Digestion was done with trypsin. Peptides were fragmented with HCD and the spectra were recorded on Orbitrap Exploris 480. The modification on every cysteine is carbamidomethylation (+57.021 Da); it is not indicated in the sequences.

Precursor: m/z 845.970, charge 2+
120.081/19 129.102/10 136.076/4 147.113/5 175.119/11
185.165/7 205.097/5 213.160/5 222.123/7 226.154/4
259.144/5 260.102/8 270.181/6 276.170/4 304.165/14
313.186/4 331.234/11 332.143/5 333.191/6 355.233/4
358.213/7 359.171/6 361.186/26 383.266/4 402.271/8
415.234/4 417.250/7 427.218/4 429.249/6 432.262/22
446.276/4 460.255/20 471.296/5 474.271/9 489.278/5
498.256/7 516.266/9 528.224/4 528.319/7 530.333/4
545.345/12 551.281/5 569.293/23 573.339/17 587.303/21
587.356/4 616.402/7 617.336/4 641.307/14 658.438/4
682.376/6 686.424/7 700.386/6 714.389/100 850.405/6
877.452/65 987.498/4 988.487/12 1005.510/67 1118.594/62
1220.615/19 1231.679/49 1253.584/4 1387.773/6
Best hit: GVFGVLLQYPGASGAVR
Estimated confidence: high, 98%
Mods: none; Share of listed intensity explained: 70%; Bond coverage: 10 of 16; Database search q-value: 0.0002; Order taken from the database: G1-F3, G11-A12, S13-V16
Interpreted peaks:
120.081/19 [imm F] 129.102/10 [a2] 136.076/4 [imm Y] 147.113/5 [none] 175.119/11 [y1]
185.165/7 [int VL-CO] 205.097/5 [int FG] 213.160/5 [int VL] 222.123/7 [none] 226.154/4 [none]
259.144/5 [none] 260.102/8 [none] 270.181/6 [int GVL] 276.170/4 [a3] 304.165/14 [b3]
313.186/4 [none] 331.234/11 [none] 332.143/5 [none] 333.191/6 [a4] 355.233/4 [int LLQ]
358.213/7 [none] 359.171/6 [none] 361.186/26 [b4] 383.266/4 [int GVLL] 402.271/8 [none]
415.234/4 [none] 417.250/7 [int FGVL] 427.218/4 [none] 429.249/6 [none] 432.262/22 [a5]
446.276/4 [none] 460.255/20 [b5] 471.296/5 [none] 474.271/9 [none] 489.278/5 [y5]
498.256/7 [none] 516.266/9 [none] 528.224/4 [none] 528.319/7 [none] 530.333/4 [none]
545.345/12 [a6] 551.281/5 [none] 569.293/23 [none] 573.339/17 [b6] 587.303/21 [none]
587.356/4 [none] 616.402/7 [none] 617.336/4 [y7] 641.307/14 [none] 658.438/4 [none]
682.376/6 [none] 686.424/7 [b7] 700.386/6 [none] 714.389/100 [y8] 850.405/6 [none]
877.452/65 [y9] 987.498/4 [y10-H2O] 988.487/12 [y10-NH3] 1005.510/67 [y10] 1118.594/62 [y11]
1220.615/19 [none] 1231.679/49 [y12] 1253.584/4 [none] 1387.773/6 [y14]